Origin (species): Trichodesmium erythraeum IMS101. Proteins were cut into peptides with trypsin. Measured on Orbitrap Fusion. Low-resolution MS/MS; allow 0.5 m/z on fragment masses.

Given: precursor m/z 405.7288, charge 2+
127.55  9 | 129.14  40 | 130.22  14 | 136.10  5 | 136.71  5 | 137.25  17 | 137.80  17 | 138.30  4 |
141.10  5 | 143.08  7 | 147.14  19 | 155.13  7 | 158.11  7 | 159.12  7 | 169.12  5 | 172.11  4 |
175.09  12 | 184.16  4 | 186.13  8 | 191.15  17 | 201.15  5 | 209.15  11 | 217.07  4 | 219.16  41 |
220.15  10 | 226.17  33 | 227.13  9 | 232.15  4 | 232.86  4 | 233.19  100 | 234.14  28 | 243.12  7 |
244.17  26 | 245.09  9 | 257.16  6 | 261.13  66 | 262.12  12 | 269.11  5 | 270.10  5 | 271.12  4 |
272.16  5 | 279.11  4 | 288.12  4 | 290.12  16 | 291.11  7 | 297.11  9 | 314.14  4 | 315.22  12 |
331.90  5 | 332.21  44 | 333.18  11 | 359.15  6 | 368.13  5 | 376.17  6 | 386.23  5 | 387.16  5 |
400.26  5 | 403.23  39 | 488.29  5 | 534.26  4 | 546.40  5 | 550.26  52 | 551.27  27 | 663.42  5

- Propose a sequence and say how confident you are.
  FIFAANK
Conf.: near certain

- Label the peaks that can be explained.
  129.14 y1-18, 147.14 y1, 233.19 a2, 244.17 y2-17 or b2-17, 261.13 y2 or b2, 314.14 y3-18, 315.22 y3-17, 332.21 y3, 386.23 y4-17, 403.23 y4, 550.26 y5, 663.42 y6